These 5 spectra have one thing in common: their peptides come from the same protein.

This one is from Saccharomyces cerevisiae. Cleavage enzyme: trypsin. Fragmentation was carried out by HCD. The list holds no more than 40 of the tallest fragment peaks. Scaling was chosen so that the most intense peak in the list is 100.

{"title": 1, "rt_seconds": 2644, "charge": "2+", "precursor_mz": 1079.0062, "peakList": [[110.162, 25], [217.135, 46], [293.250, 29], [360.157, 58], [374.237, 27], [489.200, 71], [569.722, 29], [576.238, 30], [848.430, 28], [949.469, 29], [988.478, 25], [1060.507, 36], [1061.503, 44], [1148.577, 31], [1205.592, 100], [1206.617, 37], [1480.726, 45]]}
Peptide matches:
#1 PFDESTFQGAQTSQMQLNK, probability 99%
Marked peaks: {"a2": 217.135, "b3": 360.157, "y3": 374.237, "b4": 489.200, "b5": 576.238, "y7": 848.430, "y8": 949.469, "y9-NH3": 1060.507, "y9-NH3 13C": 1061.503, "y10": 1148.577, "y11": 1205.592, "y13": 1480.726}

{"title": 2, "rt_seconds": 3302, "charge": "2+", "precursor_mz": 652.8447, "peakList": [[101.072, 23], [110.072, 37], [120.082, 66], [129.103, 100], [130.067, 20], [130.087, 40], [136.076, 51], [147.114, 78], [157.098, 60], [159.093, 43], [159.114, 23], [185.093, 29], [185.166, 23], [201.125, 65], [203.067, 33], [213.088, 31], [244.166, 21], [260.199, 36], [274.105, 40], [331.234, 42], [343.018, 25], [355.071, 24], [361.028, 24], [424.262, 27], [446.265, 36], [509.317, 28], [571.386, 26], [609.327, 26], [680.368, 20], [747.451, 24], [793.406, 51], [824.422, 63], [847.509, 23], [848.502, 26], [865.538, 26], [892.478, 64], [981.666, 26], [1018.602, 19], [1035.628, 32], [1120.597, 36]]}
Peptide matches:
#1 SPN(deam)IVFADAELK, probability 98%
Marked peaks: {"immonium F": 120.082, "y1-H2O": 129.103, "y1-NH3": 130.087, "y1": 147.114, "a2": 157.098, "b2": 185.093, "y2": 260.199, "y11++": 609.327, "y7": 793.406, "y8": 892.478, "y10": 1120.597}

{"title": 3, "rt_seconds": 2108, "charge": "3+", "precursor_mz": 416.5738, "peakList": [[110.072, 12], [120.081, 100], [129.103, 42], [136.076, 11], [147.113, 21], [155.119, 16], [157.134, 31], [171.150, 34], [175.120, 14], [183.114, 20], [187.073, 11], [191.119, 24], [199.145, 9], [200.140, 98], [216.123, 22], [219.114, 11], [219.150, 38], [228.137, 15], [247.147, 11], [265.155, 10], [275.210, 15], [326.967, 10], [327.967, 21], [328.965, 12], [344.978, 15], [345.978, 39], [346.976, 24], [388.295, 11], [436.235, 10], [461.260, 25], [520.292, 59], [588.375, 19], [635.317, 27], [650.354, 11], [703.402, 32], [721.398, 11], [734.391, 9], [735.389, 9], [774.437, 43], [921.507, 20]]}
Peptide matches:
#1 NIVFADAELKK, probability 99%
Marked peaks: {"immonium F": 120.081, "y1-H2O": 129.103, "y1": 147.113, "internal AD": 187.073, "internal FA-CO": 191.119, "a2": 200.140, "internal FA": 219.114, "internal VF-CO": 219.150, "b2": 228.137, "internal VF": 247.147, "y2": 275.210, "y3": 388.295, "y8++": 461.260, "y5": 588.375, "y6": 703.402, "y7": 774.437, "y8": 921.507}

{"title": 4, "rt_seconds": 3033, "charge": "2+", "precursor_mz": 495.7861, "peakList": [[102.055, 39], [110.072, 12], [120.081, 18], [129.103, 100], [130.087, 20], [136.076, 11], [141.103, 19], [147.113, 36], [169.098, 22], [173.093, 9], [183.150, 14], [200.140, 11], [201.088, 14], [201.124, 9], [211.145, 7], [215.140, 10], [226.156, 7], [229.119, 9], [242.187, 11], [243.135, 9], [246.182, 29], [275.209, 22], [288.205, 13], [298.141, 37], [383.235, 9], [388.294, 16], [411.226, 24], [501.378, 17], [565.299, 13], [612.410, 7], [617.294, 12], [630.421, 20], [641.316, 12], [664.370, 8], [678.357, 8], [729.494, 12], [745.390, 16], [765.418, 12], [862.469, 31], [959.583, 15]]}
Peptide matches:
#1 KPTVFGDVK, probability 99%
Marked peaks: {"immonium F": 120.081, "y1-H2O": 129.103, "y1-NH3": 130.087, "y1": 147.113, "b2": 226.156, "y2": 246.182, "y5": 565.299, "internal PTVFGD": 617.294, "y6": 664.370, "b7": 745.390, "y7": 765.418, "y8": 862.469}

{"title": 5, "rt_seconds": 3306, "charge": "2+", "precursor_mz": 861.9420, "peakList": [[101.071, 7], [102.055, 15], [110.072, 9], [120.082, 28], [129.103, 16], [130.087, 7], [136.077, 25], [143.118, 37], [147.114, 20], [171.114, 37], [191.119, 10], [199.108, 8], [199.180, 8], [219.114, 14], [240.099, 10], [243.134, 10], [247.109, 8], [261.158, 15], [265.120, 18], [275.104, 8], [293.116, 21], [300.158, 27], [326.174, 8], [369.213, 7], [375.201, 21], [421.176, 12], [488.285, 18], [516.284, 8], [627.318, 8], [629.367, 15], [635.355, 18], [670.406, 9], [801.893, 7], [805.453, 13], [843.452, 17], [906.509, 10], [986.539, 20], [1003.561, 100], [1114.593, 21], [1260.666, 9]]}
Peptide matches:
#1 GLEYEQPTGLFINNK, probability 99%
Marked peaks: {"immonium Q": 101.071, "immonium E": 102.055, "immonium F": 120.082, "y1-H2O": 129.103, "y1-NH3": 130.087, "immonium Y": 136.077, "a2": 143.118, "y1": 147.114, "b2": 171.114, "internal PT": 199.108, "internal LE": 243.134, "y2": 261.158, "internal EY-CO": 265.120, "internal EY-H2O": 275.104, "internal EY": 293.116, "b3": 300.158, "internal PTGL": 369.213, "y3": 375.201, "internal YEQ": 421.176, "y4": 488.285, "internal PTGLF": 516.284, "internal PTGLFI": 629.367, "y5": 635.355, "y8": 906.509, "y9-NH3": 986.539, "y9": 1003.561, "y10-NH3": 1114.593, "y11": 1260.666}

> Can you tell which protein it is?
Potassium-activated aldehyde dehydrogenase, mitochondrial (ALD4, P46367).

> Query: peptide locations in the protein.
GLEYEQPTGLFINNK (38-52), SPNIVFADAELK (295-306), NIVFADAELKK (297-307), PFDESTFQGAQTSQMQLNK (356-374), KPTVFGDVK (404-412).

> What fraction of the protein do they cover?
In residues: 56 of 519, or 11%.